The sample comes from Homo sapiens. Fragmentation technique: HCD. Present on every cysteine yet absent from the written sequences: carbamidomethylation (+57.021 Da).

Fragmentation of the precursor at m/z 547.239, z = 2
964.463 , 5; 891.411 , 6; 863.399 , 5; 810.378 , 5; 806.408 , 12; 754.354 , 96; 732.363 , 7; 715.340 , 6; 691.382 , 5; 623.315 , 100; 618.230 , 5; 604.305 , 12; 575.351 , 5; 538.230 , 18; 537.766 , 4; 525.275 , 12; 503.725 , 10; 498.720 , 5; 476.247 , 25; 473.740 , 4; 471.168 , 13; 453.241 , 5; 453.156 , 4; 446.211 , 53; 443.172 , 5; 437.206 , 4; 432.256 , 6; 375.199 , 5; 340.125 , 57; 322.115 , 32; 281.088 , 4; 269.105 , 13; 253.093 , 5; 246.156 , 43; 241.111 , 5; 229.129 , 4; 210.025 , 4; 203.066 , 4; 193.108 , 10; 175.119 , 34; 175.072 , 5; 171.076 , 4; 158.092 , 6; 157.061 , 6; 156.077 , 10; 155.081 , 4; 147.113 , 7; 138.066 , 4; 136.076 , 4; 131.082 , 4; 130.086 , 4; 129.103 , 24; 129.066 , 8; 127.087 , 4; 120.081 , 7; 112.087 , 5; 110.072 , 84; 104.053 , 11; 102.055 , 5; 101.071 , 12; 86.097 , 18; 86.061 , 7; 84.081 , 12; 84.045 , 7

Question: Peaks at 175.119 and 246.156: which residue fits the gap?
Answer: Measured gap 71.037 versus residue mass 71.037: a match to alanine (A).

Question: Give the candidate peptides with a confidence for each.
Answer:
1) SDHMFTEAR (prob. 99%)

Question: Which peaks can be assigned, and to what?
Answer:
- 84.045: Imm-E-H2O
- 102.055: Imm-E
- 104.053: Imm-M
- 110.072: Imm-H
- 112.087: Imm-R-NH3
- 120.081: Imm-F
- 158.092: y1-NH3
- 175.072: a2
- 175.119: y1
- 203.066: b2
- 229.129: y2-NH3
- 241.111: HM-CO internal
- 246.156: y2
- 253.093: DH internal
- 269.105: HM internal
- 322.115: b3-H2O
- 340.125: b3
- 375.199: y3
- 437.206: y7-H2O++
- 443.172: a4
- 446.211: y7++
- 453.156: b4-H2O
- 471.168: b4
- 476.247: y4
- 503.725: y8++
- 538.230: parent-H2O++
- 618.230: b5
- 623.315: y5
- 754.354: y6
- 891.411: y7

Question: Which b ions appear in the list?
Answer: b2, b3, b4 and b5.